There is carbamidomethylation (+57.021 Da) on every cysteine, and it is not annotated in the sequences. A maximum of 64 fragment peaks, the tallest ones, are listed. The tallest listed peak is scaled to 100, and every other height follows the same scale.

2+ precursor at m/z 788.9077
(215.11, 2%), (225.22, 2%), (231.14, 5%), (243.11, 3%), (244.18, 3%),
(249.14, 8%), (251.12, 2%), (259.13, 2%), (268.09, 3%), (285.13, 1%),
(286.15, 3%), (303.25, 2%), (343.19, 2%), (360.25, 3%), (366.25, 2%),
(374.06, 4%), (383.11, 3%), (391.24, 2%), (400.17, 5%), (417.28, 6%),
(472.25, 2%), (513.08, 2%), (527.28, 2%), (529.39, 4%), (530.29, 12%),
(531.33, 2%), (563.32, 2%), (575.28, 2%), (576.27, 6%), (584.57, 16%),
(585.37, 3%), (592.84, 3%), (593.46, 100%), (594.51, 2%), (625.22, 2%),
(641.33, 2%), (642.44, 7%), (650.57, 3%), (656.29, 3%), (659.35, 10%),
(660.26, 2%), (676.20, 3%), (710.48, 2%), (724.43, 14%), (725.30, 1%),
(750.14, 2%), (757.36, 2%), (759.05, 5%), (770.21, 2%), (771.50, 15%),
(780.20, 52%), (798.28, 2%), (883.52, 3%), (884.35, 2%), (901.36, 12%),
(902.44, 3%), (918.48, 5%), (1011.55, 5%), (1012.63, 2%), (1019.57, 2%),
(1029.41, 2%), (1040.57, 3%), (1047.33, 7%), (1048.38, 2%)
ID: EFDQRLEELGGKR [firm, 99%]
Elemental formula: C67H109N21O23; Monoisotopic mass: 1575.8005 Da; Bonds covered: 9 of 12; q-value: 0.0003; From protein: Sulfite reductase [NADPH] flavoprotein alpha-component (cysJ, O32214); Protein positions: 171-183; Protein's organism: Bacillus subtilis; Observed mass: 1575.801 Da; Order taken from the database: F2-D3, L6-E7, K12-R13
What each peak is: 593.46: y10^2, 780.20: prec-18^2, 584.57: y10-18^2, 771.50: b6-18 or y7-17, 724.43: y12^2, 530.29: y5, 901.36: y8 or b7-17, 659.35: y6, 249.14: a2, 1047.33: b8, 417.28: y4, 400.17: y4-17, 918.48: b7, 529.39: y9^2, 374.06: b3-18, 676.20: b5, 286.15: y2-17, 1040.57: y9-17, 883.52: y8-18, 360.25: y3, 1029.41: b8-18, 641.33: y6-18, 1048.38: b8 iso1, 303.25: y2, 259.13: b2-18, 531.33: y5 iso1, 660.26: y6 iso1

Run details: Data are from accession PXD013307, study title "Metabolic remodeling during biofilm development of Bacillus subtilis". Sampled organism(s): Bacillus subtilis subsp. subtilis NCIB 3610 = ATCC 6051 = DSM 10. The sample: strain: NCIB 3610; material: pellicle biofilm cells; time: 28 h. Protein digestion was performed with trypsin. The data were collected using HCD fragmentation. Low-resolution MS/MS; allow 0.5 m/z on fragment masses.